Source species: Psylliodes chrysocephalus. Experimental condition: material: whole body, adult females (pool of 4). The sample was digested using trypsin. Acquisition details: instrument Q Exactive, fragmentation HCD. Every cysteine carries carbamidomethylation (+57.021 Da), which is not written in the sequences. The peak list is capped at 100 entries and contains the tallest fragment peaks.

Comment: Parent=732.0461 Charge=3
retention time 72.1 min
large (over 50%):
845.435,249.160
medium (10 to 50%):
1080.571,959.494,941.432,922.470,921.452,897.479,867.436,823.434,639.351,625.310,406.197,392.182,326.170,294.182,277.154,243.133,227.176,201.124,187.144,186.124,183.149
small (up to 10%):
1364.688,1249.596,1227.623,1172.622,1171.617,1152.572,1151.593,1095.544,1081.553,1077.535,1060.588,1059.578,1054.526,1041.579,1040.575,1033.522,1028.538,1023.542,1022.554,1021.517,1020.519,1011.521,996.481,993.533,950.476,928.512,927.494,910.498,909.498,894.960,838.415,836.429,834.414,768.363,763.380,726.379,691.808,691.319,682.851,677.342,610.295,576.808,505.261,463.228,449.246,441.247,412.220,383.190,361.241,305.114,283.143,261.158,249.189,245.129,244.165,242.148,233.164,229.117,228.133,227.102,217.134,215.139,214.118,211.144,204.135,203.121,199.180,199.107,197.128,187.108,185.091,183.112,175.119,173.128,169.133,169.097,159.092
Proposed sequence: YIEVPLDHFSAVPSPTFFK (prob. 99%)
Modified residues: none
Elemental formula: C107H152N22O28
Theoretical neutral mass: 2193.1146 Da
Mass error: +0.8 ppm
Explained intensity: 54%
Backbone bonds with an ion: 12 of 18
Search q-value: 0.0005
Protein: Lysosomal Pro-X carboxypeptidase (PSYICH_LOCUS9556, A0A9P0CTI6)
Residues: 34-52
Organism: Psylliodes chrysocephalus
Neutral mass: 2193.116 Da
Order taken from the database: Y1-I2, P5-D7, A11-V12, P15-T16, F18-K19
Identified fragments: 169.13 = int VP-CO, 183.15 = int PL-CO, 185.09 = int PS, 197.13 = int VP, 199.11 = int PT, 201.12 = int EV-CO, 211.14 = int PL, 215.14 = int IE-CO, 229.12 = int EV, 243.13 = int IE, 249.16 = a2, 277.15 = b2, 294.18 = y2, 326.17 = int EVP, 383.19 = int PSPT, 406.20 = b3, 412.22 = y7^2+, 441.25 = y3, 463.23 = int PLDH, 505.26 = b4, 610.30 = int PLDHF, 639.35 = y5, 677.34 = b12-H2O^2+, 682.85 = y12^2+, 726.38 = y6, 823.43 = y7, 836.43 = y15-H2O^2+, 845.44 = y15^2+, 894.96 = y16^2+, 950.48 = y17-H2O^2+, 959.49 = y17^2+, 993.53 = y9, 1080.57 = y10, 1227.62 = y11, 1364.69 = y12